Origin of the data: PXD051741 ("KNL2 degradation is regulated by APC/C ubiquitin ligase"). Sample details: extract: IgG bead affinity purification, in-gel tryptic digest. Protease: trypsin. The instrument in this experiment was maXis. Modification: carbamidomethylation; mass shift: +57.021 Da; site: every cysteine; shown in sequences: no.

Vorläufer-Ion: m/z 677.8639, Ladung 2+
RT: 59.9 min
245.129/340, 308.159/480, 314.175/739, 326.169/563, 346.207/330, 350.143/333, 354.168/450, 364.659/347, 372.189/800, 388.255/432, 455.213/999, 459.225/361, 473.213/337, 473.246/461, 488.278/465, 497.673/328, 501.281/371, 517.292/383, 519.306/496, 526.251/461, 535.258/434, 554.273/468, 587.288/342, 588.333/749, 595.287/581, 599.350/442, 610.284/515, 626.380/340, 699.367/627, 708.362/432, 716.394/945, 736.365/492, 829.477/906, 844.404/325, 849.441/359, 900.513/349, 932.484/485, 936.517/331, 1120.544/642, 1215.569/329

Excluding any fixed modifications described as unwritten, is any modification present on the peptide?
Modified: yes (cyclisation to pyroglutamate on the N-terminus).

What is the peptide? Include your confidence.
(-17.03)-QTIEALQAELQK, 99%

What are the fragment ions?
308.159: b3-H2O
326.169: b3
388.255: y3
455.213: b4
517.292: y4
526.251: b5
588.333: y5
699.367: y6-NH3
716.394: y6
829.477: y7
900.513: y8